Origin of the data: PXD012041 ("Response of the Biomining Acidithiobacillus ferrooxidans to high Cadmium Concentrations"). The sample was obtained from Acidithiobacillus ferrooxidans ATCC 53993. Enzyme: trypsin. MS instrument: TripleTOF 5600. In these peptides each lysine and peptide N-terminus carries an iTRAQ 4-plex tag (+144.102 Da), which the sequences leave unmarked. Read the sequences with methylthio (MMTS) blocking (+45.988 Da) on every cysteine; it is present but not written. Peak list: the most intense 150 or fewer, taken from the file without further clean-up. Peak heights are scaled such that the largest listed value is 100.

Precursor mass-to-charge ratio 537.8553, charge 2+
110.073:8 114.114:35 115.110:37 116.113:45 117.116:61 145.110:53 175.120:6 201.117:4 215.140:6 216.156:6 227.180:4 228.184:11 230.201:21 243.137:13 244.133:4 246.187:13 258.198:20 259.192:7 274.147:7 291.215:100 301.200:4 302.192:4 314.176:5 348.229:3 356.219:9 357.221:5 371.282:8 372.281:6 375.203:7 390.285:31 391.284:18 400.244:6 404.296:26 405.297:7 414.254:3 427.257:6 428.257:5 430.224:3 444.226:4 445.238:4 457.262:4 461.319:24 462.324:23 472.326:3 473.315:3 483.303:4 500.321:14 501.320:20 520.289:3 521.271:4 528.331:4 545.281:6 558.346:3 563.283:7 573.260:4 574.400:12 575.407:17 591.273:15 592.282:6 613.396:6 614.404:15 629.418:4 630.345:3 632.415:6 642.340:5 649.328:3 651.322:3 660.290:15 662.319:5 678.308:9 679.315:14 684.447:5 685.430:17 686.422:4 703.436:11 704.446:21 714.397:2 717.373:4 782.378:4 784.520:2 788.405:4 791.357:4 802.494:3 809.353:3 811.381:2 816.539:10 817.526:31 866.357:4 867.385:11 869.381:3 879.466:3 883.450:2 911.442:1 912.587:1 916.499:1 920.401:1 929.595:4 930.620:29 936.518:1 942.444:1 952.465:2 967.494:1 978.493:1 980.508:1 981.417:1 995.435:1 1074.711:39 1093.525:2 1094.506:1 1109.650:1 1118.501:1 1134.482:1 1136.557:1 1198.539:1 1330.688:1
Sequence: IIELAVK with an M+1 precursor
Assignment confidence: 80%
Other candidates: RISLGIK (prob. 15%)
Measured neutral mass: 1073.696 Da (M+1 peak)
Peak identities under the best match: y1 +K (291.215); y2 +V (390.285); y3 +A (461.319); y4 +L (574.400); y5 +E (703.436); y6 +I (816.539); b1 +I (258.198); b2 +I (371.282); b3 +E (500.321); b4 +L (613.396); b5 +A (684.447); y5-H2O (685.430); y5-NH3 (686.422); a1 (230.201); a3 (472.326); internal-IEL (356.219); internal-IELA (427.257); whole tag (145.110); reporter (114.114); reporter (115.110); reporter (116.113); reporter (117.116); y2 isotope (391.284); b3 isotope (501.320); y4 isotope (575.407); b4 isotope (614.404)